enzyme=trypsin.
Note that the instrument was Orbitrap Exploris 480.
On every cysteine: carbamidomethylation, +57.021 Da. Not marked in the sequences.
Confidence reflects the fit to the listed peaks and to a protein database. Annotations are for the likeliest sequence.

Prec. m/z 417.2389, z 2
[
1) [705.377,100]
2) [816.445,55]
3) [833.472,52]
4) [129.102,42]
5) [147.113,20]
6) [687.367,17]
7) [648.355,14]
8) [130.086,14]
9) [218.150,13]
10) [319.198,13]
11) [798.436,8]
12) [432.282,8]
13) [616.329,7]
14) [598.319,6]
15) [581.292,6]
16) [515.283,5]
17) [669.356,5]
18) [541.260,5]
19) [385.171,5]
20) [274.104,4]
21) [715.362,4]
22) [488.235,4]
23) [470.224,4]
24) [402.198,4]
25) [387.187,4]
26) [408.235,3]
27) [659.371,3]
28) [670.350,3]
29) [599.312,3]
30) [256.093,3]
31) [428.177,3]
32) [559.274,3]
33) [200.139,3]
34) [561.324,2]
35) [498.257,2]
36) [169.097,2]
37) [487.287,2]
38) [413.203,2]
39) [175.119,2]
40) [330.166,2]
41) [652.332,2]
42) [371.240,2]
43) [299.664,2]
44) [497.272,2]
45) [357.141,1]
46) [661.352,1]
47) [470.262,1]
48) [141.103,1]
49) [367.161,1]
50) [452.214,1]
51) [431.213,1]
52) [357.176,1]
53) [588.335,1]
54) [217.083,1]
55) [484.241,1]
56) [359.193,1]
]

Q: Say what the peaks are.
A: 129.10 y1-18 | 130.09 y1-17 | 147.11 y1 | 169.10 b2-17 | 200.14 y2-18 | 217.08 int. SE | 218.15 y2 | 256.09 int. GSE-18 | 274.10 int. GSE | 299.66 b6-18^2 | 319.20 y3 | 330.17 int. SEL | 385.17 b4-17 | 387.19 int. GSEL | 402.20 b4 | 408.24 p-18^2 | 431.21 int. SELT | 432.28 y4 | 487.29 a5 | 497.27 b5-18 | 498.26 b5-17 | 515.28 b5 | 561.32 y5 | 588.34 a6 | 598.32 b6-18 | 616.33 b6 | 648.36 y6 | 659.37 a7 | 669.36 b7-18 | 687.37 b7 | 705.38 y7 | 833.47 p

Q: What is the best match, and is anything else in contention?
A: KGSELTAK 99%

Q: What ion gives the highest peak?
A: Assignment for m/z 705.377: y7, i.e. the last 7 residues (GSELTAK), charge 1+.

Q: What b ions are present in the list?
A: b4, b5, b6 and b7.